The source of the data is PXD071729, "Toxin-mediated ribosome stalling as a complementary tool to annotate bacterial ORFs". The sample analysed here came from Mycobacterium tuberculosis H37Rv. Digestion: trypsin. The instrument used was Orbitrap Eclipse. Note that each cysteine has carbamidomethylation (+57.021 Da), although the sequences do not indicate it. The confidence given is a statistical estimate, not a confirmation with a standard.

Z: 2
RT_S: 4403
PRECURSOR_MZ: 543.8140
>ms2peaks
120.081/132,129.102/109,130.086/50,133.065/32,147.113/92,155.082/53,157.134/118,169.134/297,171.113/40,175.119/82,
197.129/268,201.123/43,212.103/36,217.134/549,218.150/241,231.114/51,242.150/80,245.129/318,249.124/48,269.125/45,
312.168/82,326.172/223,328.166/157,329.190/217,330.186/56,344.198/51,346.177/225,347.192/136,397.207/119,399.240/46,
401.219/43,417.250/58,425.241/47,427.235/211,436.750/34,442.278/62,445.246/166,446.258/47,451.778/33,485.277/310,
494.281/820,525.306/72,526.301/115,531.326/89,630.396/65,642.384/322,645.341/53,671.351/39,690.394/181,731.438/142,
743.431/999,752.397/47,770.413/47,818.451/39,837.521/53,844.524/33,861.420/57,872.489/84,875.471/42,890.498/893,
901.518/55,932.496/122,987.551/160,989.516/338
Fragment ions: {"y1": 147.113, "y2": 218.150, "y3": 347.192, "y4": 446.258, "y6": 642.384, "y7": 743.431, "y8": 890.498, "y9": 987.551, "y9++": 494.281, "b2": 197.129, "b3": 344.198, "b4": 445.246, "y1-H2O": 129.102, "y1-NH3": 130.086, "y2-NH3": 201.123, "y5-H2O": 525.306, "y8-H2O": 872.489, "y8-H2O++": 436.750, "y9-H2O++": 485.277, "b4-H2O": 427.235, "b5-H2O": 526.301, "a2": 169.134, "a4": 417.250, "int(PF-CO)": 217.134, "int(FT-H2O)": 231.114, "int(PF)": 245.129, "int(FT)": 249.124, "int(PVE)": 326.172, "int(PFT-H2O)": 328.166, "int(PFT)": 346.177, "int(PVEA)": 397.207, "int(VPVE)": 425.241, "immonium F": 120.081}
Likeliest peptide: VPFTVPVEAK
Estimated probability: 99%
Runners-up: none found
Formula: C52H83N11O14; Error: +1.2 ppm; Matched intensity: 75%; Cleavages seen: 8 of 9; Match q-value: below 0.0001; From protein: Possible dioxygenase (Rv3161c, O53311); Position in protein: 248-257; Residues whose order the peaks leave open: V5-P6